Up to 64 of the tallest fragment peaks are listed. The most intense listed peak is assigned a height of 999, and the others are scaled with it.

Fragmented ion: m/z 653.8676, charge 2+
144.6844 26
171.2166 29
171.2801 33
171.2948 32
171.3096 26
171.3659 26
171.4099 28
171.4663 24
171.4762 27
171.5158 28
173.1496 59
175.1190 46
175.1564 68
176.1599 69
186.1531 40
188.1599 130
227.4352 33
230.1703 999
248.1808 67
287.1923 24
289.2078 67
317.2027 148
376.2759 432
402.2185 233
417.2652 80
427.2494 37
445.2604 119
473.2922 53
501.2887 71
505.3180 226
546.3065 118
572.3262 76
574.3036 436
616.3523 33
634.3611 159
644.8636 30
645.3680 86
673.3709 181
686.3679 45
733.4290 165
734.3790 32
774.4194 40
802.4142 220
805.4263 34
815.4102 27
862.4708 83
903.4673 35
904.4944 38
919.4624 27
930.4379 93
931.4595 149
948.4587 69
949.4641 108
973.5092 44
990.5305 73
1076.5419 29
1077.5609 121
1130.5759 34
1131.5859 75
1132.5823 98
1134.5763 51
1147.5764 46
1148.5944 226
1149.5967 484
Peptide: (+229.16)-SQEVEEK(+229.16)
Reliability: near certain
Modified residues: a TMT 6/10/11-plex tag on the N-terminus and a TMT 6/10/11-plex tag on K7
Theoretical neutral mass: 1305.7182 Da
Precursor error: +1.9 ppm
Order not shown by the fragments: none
Ion assignments:
376.2759: y1
505.3180: y2
634.3611: y3
733.4290: y4
862.4708: y5
990.5305: y6
317.2027: b1
445.2604: b2
574.3036: b3
673.3709: b4
802.4142: b5
931.4595: b6
616.3523: y3-H2O
973.5092: y6-NH3
427.2494: b2-H2O
289.2078: a1
417.2652: a2
546.3065: a3
774.4194: a5
903.4673: a6
644.8636: prec-H2O 2+
230.1703: intact tag

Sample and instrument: Organism: Homo sapiens. The study asks how homozygous knockout of HBB in the human erythroid progenitor cell line HUDEP2 leads to up-regulation of HBG1/2 (fetal globin). Wild-type and HBB-knockout cells (three biological replicates each) were compared by ATAC-seq, RNA-seq, TMT-labelled proteomics and TiO2-enriched phosphoproteomics. The sample: strain: HUDEP2; material: cells; mixed conditions: wild type and HBB knockout. The proteins underwent trypsin digestion. Mass spectrometer LTQ Orbitrap, fragmentation HCD.